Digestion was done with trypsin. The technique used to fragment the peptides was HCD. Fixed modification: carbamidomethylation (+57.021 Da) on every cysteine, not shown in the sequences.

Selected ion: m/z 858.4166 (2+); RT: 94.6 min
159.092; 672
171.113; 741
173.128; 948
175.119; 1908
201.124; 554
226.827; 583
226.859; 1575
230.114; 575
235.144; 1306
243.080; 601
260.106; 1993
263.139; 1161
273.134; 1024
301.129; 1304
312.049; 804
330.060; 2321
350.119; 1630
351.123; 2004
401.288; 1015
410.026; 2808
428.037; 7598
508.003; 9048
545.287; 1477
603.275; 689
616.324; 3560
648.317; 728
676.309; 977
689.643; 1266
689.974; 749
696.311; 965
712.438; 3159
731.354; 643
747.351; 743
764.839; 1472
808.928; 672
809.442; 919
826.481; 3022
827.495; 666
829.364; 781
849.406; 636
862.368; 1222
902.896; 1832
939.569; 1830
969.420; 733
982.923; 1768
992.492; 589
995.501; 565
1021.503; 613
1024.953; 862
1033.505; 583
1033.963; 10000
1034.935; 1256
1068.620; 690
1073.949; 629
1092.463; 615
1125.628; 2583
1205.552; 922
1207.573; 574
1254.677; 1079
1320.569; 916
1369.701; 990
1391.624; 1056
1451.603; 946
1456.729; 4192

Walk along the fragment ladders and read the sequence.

The precursor is at m/z 858.4166, its charge is 2+, and its neutral mass is 1714.819 Da.

Series: y; read from: C-terminus; start: water plus a proton (19.018):
y1 175.119: +156.101 = R
y3 401.288: +226.169 = a mass that would fit L/I + L/I
y(n) 712.438: +311.150 = a gap, not read here
y(n) 826.481: +114.043 = N
y(n) 939.569: +113.088 = L/I
y(n) 1068.620: +129.051 = E
y(n) 1125.628: +57.008 = G
y(n) 1254.677: +129.049 = E
y(n) 1369.701: +115.024 = D
y(n) 1456.729: +87.028 = S
End of the y ladder to MH+: 259.10 = maybe C(+57.02) + V, or M + Q; order not shown

Together the steps give {259.10}SDEGELN{311.150}{226.169}R, with each open stretch written as its mass. Each L may be isoleucine.

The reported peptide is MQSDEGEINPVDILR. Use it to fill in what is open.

MQ weighs 259.099, for the gap of 259.10.
PVD weighs 311.148, for the gap of 311.150.
IL weighs 226.168, for the gap of 226.169.
Total: 1714.820 Da calculated, 1714.819 Da from the precursor.

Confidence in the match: high, 99%
Fragment assignments: 175.119 y1, 243.080 b2-NH3, 260.106 b2, 401.288 y3, 712.438 y6, 826.481 y7, 849.406 prec-H2O++, 939.569 y8, 1068.620 y9, 1125.628 y10, 1254.677 y11, 1369.701 y12, 1456.729 y13